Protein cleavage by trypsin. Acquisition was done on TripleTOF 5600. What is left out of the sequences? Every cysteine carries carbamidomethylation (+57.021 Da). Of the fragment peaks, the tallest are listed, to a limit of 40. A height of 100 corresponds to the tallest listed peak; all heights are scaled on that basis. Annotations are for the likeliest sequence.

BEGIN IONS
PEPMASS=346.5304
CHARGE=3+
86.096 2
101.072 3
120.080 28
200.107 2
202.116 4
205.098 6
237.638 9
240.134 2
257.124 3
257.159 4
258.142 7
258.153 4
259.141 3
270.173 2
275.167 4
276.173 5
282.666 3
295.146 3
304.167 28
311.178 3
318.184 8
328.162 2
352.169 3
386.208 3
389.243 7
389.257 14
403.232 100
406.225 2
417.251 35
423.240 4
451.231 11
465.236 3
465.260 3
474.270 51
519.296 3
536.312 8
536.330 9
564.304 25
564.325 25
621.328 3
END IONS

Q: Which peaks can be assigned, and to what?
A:
403.23 y4
202.12 y4(2+)
474.27 y5 +A
237.64 y5(2+)
205.10 b2 +FG
304.17 b3 +V
417.25 b4 +I
564.33 b5 +F
258.14 y2-17
386.21 y4-17
276.17 a3
389.26 a4
519.30 prec(2+)
257.12 int GAQ
328.16 int AGAQ
86.10 immonium L/I
101.07 immonium Q
120.08 immonium F

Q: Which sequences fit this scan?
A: FGVIFAGAQK - almost certain